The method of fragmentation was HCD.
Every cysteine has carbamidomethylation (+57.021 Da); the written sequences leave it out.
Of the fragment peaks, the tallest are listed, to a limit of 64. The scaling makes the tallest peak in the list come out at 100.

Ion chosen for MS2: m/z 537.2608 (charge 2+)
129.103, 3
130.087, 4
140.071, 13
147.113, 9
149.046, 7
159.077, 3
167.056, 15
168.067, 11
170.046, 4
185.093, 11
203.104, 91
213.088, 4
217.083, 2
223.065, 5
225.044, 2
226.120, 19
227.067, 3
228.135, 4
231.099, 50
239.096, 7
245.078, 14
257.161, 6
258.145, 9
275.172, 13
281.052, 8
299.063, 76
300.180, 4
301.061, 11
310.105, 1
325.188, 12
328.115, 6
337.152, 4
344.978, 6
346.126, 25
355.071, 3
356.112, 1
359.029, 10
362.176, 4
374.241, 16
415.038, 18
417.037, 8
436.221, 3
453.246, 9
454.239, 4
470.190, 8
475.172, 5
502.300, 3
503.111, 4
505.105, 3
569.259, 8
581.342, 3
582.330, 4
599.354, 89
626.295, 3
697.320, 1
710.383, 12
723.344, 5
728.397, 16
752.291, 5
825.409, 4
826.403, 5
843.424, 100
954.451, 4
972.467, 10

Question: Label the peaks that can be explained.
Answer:
129.10  y1-H2O
130.09  y1-NH3
147.11  y1
203.10  a2
213.09  b2-H2O
217.08  int. ED-CO
226.12  int. PQ
227.07  int. ED-H2O
228.14  int. QV
231.10  b2
245.08  int. ED
257.16  y2-H2O
258.15  y2-NH3
275.17  y2
300.18  y5++
325.19  int. PQV
328.12  b3-H2O
346.13  b3
374.24  y3
453.25  int. PQVQ
470.19  int. DEPQ
475.17  b4
502.30  y4
582.33  y5-NH3
599.35  y5
710.38  y6-H2O
728.40  y6
825.41  y7-H2O
826.40  y7-NH3
843.42  y7
954.45  y8-H2O
972.47  y8

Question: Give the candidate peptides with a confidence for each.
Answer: TEDEPQVQK
Assignment confidence: 99%

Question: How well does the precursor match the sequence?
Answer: Theoretical m/z 537.2591; mass error +3.1 ppm.